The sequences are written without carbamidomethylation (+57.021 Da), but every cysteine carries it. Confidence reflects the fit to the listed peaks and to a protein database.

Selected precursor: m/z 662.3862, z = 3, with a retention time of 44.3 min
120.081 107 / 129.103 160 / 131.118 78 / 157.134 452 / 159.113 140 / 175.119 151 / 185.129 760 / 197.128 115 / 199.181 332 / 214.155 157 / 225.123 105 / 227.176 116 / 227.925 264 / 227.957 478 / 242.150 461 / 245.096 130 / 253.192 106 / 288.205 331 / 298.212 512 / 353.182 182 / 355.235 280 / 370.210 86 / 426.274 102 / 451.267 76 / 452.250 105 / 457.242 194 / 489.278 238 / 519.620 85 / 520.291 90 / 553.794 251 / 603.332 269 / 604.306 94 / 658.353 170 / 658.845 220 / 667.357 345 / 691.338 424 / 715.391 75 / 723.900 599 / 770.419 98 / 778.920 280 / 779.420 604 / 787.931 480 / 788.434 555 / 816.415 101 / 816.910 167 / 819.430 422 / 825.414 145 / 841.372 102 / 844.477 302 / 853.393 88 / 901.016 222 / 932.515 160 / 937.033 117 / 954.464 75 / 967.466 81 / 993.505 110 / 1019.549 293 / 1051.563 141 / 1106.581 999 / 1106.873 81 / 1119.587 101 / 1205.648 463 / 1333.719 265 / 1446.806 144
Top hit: LALIQLQVSSIKSDNVTR
Certainty: firm, 99%
Mods: none
Elemental formula: C86H153N25O28
Calculated monoisotopic mass: 1984.1317 Da
Share of listed intensity explained: 73%
Backbone bonds with an ion: 14 of 17
Residues the ladder does not order: L1-A2, N15-T17
Fragment ions:
120.081 107 <?> / 129.103 160 <?> / 131.118 78 <?> / 157.134 452 <a2> / 159.113 140 <?> / 175.119 151 <y1> / 185.129 760 <b2> / 197.128 115 <?> / 199.181 332 <LI-CO internal> / 214.155 157 <IQ-CO internal> / 225.123 105 <?> / 227.176 116 <LI internal> / 227.925 264 <?> / 227.957 478 <?> / 242.150 461 <IQ internal> / 245.096 130 <?> / 253.192 106 <?> / 288.205 331 <?> / 298.212 512 <b3> / 353.182 182 <?> / 355.235 280 <LIQ internal> / 370.210 86 <QLQ internal> / 426.274 102 <ALIQ internal> / 451.267 76 <?> / 452.250 105 <?> / 457.242 194 <?> / 489.278 238 <y4> / 519.620 85 <?> / 520.291 90 <?> / 553.794 251 <y10 2+> / 603.332 269 <y11 2+> / 604.306 94 <y5> / 658.353 170 <y12-H2O 2+> / 658.845 220 <y12-NH3 2+> / 667.357 345 <y12 2+> / 691.338 424 <y6> / 715.391 75 <y13-NH3 2+> / 723.900 599 <y13 2+> / 770.419 98 <?> / 778.920 280 <y14-H2O 2+> / 779.420 604 <y14-NH3 2+> / 787.931 480 <y14 2+> / 788.434 555 <y14 2+ iso1> / 816.415 101 <?> / 816.910 167 <?> / 819.430 422 <y7> / 825.414 145 <?> / 841.372 102 <?> / 844.477 302 <y15 2+> / 853.393 88 <?> / 901.016 222 <y16 2+> / 932.515 160 <y8> / 937.033 117 <?> / 954.464 75 <?> / 967.466 81 <?> / 993.505 110 <?> / 1019.549 293 <y9> / 1051.563 141 <?> / 1106.581 999 <y10> / 1106.873 81 <?> / 1119.587 101 <?> / 1205.648 463 <y11> / 1333.719 265 <y12> / 1446.806 144 <y13>

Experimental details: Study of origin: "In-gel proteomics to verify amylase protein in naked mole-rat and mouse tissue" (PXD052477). The study covers Mus musculus and Heterocephalus glaber. Sample details: extract: in-gel tryptic digest. The digest was prepared with trypsin. Fragmentation: HCD; instrument: Orbitrap Exploris 480.